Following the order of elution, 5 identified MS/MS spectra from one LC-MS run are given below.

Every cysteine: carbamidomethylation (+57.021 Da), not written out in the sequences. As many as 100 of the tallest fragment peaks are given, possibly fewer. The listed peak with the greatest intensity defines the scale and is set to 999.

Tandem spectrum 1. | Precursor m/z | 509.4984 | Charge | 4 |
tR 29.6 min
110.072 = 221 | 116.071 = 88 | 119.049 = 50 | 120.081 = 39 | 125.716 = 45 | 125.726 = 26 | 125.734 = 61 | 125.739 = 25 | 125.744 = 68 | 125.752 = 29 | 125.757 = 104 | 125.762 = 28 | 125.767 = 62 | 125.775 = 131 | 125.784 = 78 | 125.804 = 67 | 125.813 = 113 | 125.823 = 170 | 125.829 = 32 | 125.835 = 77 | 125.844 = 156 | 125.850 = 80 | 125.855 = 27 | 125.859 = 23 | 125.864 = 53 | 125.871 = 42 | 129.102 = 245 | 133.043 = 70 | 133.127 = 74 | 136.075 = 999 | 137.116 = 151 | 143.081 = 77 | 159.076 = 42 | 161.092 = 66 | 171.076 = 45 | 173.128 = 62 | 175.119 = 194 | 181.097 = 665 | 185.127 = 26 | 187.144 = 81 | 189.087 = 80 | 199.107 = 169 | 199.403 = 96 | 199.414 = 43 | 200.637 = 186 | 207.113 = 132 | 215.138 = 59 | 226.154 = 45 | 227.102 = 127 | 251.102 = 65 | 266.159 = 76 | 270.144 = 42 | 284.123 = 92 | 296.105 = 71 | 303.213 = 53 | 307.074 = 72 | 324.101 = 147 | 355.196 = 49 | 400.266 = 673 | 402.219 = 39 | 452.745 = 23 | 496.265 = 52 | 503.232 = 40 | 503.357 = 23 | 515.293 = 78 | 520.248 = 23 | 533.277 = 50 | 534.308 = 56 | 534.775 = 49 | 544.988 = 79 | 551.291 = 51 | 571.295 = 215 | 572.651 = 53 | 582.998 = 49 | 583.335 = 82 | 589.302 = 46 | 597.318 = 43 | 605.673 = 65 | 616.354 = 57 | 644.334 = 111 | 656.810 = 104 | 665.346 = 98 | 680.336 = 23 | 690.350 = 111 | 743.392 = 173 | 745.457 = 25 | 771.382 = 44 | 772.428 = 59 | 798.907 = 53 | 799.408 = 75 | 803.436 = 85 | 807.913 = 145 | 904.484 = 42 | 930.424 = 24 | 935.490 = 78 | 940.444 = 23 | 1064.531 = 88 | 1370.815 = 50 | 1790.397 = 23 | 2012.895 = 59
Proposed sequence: YCPEGVHKEYKEDPKR (confidence 99%)
Peak labels:
Imm-Y	136.075
y3	400.266
Imm-H	110.072
y14³⁺	571.295
y1	175.119
y3²⁺	200.637
y12²⁺	743.392
b2	324.101
y13²⁺	807.913
y5	644.334
y10²⁺	665.346
int. PEG	284.123
y8	1064.531
y4	515.293
y7	935.490
y13-NH3²⁺	799.408
a2	296.105
Imm-C(cam)	133.043
y6	772.428
y2	303.213
y13-H2O²⁺	798.907
int. PEGVH	520.248

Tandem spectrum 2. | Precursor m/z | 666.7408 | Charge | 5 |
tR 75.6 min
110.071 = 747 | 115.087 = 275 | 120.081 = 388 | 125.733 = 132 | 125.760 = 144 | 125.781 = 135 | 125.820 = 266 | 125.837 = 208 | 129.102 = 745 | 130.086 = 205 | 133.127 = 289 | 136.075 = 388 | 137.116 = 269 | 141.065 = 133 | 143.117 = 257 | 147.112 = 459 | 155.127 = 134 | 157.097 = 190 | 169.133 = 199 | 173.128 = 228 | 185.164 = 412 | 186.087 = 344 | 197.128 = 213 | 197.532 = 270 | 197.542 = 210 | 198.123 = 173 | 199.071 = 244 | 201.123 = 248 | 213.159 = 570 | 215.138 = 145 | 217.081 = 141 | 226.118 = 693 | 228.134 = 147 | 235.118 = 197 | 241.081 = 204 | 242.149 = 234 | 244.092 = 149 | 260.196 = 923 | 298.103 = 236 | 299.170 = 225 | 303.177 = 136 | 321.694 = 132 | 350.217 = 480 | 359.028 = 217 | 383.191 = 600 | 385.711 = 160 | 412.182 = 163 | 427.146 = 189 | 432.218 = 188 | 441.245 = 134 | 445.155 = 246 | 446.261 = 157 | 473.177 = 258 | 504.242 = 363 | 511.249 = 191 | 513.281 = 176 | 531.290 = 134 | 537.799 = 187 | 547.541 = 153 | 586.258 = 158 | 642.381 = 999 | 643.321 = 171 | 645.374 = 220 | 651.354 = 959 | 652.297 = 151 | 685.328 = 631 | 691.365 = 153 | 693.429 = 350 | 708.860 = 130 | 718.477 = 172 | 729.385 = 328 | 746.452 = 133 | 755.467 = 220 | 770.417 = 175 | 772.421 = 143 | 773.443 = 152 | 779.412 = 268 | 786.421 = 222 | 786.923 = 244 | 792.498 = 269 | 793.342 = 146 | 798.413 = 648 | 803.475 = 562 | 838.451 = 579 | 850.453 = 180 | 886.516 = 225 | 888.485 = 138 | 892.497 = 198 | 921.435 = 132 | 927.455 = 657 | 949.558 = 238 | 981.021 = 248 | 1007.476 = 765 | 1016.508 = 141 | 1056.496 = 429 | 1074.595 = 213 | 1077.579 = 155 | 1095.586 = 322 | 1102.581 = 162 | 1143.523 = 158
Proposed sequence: VLHYGDLEESPQGEVPHDSLQDKLPVADIK via the M+1 peak (confidence 90%)
Peak labels:
y6	642.381
y2	260.196
Imm-H	110.071
y1-H2O	129.102
b8	927.455
b7	798.413
b6	685.328
int. GEVP	383.191
y15²⁺	838.451
b2	213.159
b3	350.217
y1	147.112
b9	1056.496
a2	185.164
Imm-Y	136.075
y20³⁺	729.385
int. HYGD	473.177
y18²⁺	981.021
y7	755.467
y1-NH3	130.086
int. PQGEV	511.249
b4	513.281
a7	770.417
int. PQGE	412.182
b10	1143.523
y4	446.261
y6²⁺	321.694

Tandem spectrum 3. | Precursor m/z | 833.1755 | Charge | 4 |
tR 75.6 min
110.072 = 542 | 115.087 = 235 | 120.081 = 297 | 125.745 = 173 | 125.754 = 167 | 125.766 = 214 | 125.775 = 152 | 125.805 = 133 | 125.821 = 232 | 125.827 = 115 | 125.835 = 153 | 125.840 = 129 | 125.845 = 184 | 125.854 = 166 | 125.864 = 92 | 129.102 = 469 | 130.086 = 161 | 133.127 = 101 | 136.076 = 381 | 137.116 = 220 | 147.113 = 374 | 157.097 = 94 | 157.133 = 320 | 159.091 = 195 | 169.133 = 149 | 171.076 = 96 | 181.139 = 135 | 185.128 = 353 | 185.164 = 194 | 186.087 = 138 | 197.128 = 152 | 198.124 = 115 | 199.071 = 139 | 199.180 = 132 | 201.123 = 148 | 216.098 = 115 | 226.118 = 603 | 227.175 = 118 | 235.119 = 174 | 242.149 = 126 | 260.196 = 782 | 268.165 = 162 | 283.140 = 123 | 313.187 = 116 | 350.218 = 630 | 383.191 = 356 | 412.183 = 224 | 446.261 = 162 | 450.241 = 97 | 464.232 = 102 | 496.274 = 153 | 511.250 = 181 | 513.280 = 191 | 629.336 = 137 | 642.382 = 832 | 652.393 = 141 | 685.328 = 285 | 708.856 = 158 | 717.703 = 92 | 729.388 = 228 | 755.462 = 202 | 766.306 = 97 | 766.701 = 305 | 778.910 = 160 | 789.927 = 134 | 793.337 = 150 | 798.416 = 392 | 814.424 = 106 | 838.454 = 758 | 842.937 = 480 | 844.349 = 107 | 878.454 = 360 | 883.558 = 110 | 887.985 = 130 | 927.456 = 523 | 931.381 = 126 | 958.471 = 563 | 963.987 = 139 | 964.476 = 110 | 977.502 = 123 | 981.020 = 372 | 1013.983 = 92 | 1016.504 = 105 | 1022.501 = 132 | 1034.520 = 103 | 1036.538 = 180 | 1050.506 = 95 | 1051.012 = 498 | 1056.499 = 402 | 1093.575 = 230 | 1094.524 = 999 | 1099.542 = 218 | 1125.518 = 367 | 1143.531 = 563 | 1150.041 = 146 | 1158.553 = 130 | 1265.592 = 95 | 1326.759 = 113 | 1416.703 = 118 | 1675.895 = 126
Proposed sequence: VLHYGDLEESPQGEVPHDSLQDKLPVADIK via the M+1 peak (confidence 90%)
Peak labels:
y6	642.382
y2	260.196
y15²⁺	838.454
b3	350.218
int. PQ	226.118
b10	1143.531
Imm-H	110.072
b8	927.456
y1-H2O	129.102
b9	1056.499
b7	798.416
Imm-Y	136.076
y1	147.113
y18²⁺	981.020
b10-H2O	1125.518
int. GEVP	383.191
b6	685.328
y20²⁺	1093.575
y20³⁺	729.388
int. PQGE	412.183
y7	755.462
a2	185.164
b4	513.280
int. PQGEV	511.250
y19-NH3²⁺	1036.538
int. PH	235.119
y4	446.261
int. PVA	268.165
y1-NH3	130.086
int. PVADI	496.274
int. VP	197.128
int. VP-CO	169.133
int. SL	201.123
int. QG	186.087
y14²⁺	789.927
y16²⁺	887.985
int. LQ	242.149
y15	1675.895
int. PQG	283.140
int. PQ-CO	198.124
y12	1326.759
y8	883.558
b8²⁺	464.232

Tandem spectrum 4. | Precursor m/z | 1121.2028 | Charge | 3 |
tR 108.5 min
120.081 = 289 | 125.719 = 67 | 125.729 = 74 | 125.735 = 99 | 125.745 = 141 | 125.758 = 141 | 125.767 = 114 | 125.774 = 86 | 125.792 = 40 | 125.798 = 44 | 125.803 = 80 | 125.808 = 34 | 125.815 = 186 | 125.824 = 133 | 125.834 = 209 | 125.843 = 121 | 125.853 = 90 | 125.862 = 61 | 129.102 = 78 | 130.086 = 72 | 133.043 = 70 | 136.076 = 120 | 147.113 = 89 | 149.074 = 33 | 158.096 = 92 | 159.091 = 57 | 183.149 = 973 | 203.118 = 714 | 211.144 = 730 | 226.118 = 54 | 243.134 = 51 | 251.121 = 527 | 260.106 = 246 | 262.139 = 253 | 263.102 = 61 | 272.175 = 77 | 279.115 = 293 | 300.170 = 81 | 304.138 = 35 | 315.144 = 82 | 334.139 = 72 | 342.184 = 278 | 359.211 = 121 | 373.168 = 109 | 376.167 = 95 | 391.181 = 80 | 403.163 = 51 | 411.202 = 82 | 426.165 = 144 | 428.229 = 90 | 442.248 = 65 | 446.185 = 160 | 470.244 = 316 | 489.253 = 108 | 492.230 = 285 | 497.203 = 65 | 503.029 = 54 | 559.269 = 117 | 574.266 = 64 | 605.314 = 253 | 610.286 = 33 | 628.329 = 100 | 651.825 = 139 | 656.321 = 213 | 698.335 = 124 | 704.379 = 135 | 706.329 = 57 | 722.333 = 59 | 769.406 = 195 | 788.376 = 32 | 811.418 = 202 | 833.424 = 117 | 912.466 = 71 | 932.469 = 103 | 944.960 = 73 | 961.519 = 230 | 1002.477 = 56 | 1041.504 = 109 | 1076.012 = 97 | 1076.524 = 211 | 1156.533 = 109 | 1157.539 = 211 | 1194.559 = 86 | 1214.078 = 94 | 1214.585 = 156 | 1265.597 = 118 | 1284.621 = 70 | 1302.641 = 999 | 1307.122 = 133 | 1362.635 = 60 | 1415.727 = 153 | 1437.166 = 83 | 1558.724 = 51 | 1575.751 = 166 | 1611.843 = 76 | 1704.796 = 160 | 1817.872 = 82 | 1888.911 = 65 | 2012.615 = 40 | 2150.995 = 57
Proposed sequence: FMPIMQWLYFDALECLPEDKEVLTEDK via the M+1 peak (confidence 90%)
Peak labels:
y11	1302.641
a2	251.121
int. PIMQ	470.244
b2	279.115
Imm-F	120.081
y4	492.230
int. MPI	342.184
y2	262.139
y5	605.314
y8	961.519
int. PIMQW	656.321
y19²⁺	1157.539
int. PIMQWL	769.406
y13	1575.751
int. MQW	446.185
y14	1704.796
y20²⁺ isotope	1214.585
y12	1415.727
int. YFD	426.165
y11²⁺	651.825
y6	704.379
y21²⁺	1307.122
int. PEDKEV	698.335
Imm-Y	136.076
y7	833.424
int. IMQW	559.269
y3-H2O	373.168
b4	489.253
y18²⁺	1076.012
b3	376.167
y20²⁺	1214.078
int. QWL	428.229
y1	147.113
y15	1817.872
y3	391.181
y1-H2O	129.102
y16²⁺	944.960
int. FDA	334.139
y1-NH3	130.086
Imm-C(cam)	133.043
y11-H2O	1284.621
int. YFDA	497.203
y16	1888.911
y22-NH3²⁺	1362.635
Imm-W	159.091
y18	2150.995
y17²⁺	1002.477
y13-NH3	1558.724
int. LEC	403.163
y13²⁺	788.376

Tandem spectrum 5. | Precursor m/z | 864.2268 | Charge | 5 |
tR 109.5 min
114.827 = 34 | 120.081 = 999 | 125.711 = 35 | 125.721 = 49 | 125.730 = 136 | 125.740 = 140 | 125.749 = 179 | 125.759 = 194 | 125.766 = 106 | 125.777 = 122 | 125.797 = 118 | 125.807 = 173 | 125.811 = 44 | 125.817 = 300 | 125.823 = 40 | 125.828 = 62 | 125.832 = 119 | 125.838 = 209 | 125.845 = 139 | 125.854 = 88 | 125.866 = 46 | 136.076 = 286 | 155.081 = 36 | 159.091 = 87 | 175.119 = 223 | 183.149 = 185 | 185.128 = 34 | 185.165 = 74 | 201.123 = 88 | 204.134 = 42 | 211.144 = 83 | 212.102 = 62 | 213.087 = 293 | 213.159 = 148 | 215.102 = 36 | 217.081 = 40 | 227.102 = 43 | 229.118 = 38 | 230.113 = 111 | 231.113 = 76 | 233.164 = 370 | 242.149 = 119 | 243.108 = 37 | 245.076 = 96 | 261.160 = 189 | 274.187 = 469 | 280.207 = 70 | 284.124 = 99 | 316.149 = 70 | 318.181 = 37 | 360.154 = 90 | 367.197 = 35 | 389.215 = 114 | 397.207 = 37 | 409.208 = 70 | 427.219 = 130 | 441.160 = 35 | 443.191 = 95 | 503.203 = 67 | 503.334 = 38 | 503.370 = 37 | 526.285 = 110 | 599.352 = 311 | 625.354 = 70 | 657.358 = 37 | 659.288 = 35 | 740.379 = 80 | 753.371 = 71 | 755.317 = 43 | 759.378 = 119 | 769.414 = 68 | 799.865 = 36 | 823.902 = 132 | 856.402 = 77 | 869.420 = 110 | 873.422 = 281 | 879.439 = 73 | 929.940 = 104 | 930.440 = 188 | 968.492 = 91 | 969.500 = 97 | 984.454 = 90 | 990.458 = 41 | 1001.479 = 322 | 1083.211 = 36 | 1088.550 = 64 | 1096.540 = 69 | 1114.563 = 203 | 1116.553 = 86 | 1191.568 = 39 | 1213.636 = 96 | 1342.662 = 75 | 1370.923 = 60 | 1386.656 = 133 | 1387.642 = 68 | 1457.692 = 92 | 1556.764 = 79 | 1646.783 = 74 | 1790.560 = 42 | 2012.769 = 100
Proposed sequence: FLGPEIFFHPEFANPDFTQPISEVVDEVIQNCPIDVR via the M+1 peak (confidence 90%)
Peak labels:
Imm-F	120.081
y2	274.187
a2	233.164
y8	1001.479
y5	599.352
int. PD	213.087
y7	873.422
y1	175.119
y9	1114.563
b2	261.160
b16²⁺ isotope	930.440
int. PI-CO	183.149
int. VI	213.159
b14²⁺	823.902
int. PISE	427.219
y6	759.378
int. IQ	242.149
y3	389.215
int. TQ	230.113
int. PISEV	526.285
b16²⁺	929.940
int. GPE	284.124
y10	1213.636
int. DE	245.076
y12	1457.692
int. PDF	360.154
y8-NH3	984.454
int. IS	201.123
int. PI	211.144
y13	1556.764
y7-NH3	856.402
y11	1342.662
int. VI-CO	185.165
b14	1646.783
int. SEV	316.149
int. PISEVV	625.354
y9-H2O	1096.540
b9	1088.550
int. NP	212.102
int. PE	227.102
int. SE	217.081
int. EV	229.118
b6	657.358
b3	318.181
int. QN	243.108
int. LGPE	397.207
int. GP	155.081
int. VD	215.102

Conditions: The sample under study is from Homo sapiens. Burkitt lymphoma cell lysates digested; whole proteome and phosphotyrosine-enriched peptides analysed by LC-MS/MS on a Q Exactive. Proteins were proteolysed with trypsin. Method used for fragmentation: HCD.